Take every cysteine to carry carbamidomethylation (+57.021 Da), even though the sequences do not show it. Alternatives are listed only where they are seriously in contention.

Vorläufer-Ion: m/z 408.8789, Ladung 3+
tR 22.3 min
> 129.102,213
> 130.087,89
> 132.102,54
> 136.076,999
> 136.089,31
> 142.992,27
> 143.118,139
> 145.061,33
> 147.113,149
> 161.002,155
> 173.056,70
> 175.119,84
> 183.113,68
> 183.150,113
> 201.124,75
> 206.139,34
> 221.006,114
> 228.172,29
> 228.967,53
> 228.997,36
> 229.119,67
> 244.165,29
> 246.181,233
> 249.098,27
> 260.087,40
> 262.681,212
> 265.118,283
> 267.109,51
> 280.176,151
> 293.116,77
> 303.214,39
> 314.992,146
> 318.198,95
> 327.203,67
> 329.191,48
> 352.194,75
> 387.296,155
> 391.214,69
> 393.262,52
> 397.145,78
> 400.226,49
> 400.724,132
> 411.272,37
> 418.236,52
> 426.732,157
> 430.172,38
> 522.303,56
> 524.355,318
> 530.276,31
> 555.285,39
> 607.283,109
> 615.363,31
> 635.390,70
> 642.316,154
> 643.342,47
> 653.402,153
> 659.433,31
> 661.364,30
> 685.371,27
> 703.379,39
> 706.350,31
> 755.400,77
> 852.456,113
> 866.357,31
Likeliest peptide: LDGSPISHGDVK, secure, 99%
Modifications: none
Chemical formula: C52H85N15O19
Calculated mass: 1223.6146 Da
Precursor error: +0.2 ppm
Intensity explained: 23%
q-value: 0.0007
Neutral mass: 1223.615 Da
Stretches of unproven order: L1-D2, G3-S4, G9-D10
Fragment assignments: 246.181 y2, 129.102 y1-H2O, 426.732 y8++, 642.316 y6, 147.113 y1, 852.456 y8, 130.087 y1-NH3, 755.400 y7, 201.124 a2, 229.119 b2, 418.236 y4, 400.226 y4-H2O, 555.285 y5, 228.172 y2-H2O

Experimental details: Recorded for this sample: organism: Metallosphaera javensis; material: whole cells; treatment: none (host monoculture). Digested with trypsin. Peptides were fragmented with HCD and the spectra were recorded on Orbitrap Exploris 480.